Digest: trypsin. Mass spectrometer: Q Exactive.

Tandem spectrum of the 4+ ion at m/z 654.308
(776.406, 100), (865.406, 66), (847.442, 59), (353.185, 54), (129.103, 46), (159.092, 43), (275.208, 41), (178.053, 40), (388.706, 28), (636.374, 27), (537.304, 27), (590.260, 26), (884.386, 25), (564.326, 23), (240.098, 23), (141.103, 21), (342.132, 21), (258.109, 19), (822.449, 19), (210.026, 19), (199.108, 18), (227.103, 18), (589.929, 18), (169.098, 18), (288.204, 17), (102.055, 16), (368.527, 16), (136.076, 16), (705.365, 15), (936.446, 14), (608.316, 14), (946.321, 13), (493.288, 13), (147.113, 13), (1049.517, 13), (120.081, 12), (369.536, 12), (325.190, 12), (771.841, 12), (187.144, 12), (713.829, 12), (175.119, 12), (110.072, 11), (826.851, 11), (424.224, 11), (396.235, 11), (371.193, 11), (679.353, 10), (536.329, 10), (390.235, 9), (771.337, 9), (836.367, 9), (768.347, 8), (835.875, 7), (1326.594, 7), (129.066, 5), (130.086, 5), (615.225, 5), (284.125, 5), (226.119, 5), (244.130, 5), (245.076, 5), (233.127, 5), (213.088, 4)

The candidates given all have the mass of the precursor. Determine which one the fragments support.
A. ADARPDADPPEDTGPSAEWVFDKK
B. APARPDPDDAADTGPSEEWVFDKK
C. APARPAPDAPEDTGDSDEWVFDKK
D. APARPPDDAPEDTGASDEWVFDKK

Option C. Matches among the b and y ions: 7 for A, 12 for B, 18 for C and 11 for D.

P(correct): 99%
Annotation: 147.113 (y(1)), 275.208 (y(2)), 390.235 (y(3)), 537.304 (y(4)), 636.374 (y(5)), 822.449 (y(6)), 713.829 (y(12)²⁺), 771.337 (y(13)²⁺), 884.386 (y(15)²⁺), 589.929 (y(15)³⁺), 169.098 (b(2)), 396.235 (b(4)), 493.288 (b(5)), 564.326 (b(6)), 776.406 (b(8)), 388.706 (b(8)²⁺), 847.442 (b(9)), 424.224 (b(9)²⁺), 129.103 (y(1)-H2O), 130.086 (y(1)-NH3), 826.851 (y(14)-H2O²⁺), 141.103 (a(2)), 536.329 (a(6)), 199.108 (internal PE-CO), 213.088 (internal PD), 227.103 (internal PE), 244.130 (internal DK), 245.076 (internal ED), 284.125 (internal APD), 342.132 (internal PED), 615.225 (internal PEDTGD), 102.055 (Imm-E), 120.081 (Imm-F), 159.092 (Imm-W), 590.260 (y(15)³⁺ M+1), 771.841 (y(13)²⁺ M+1)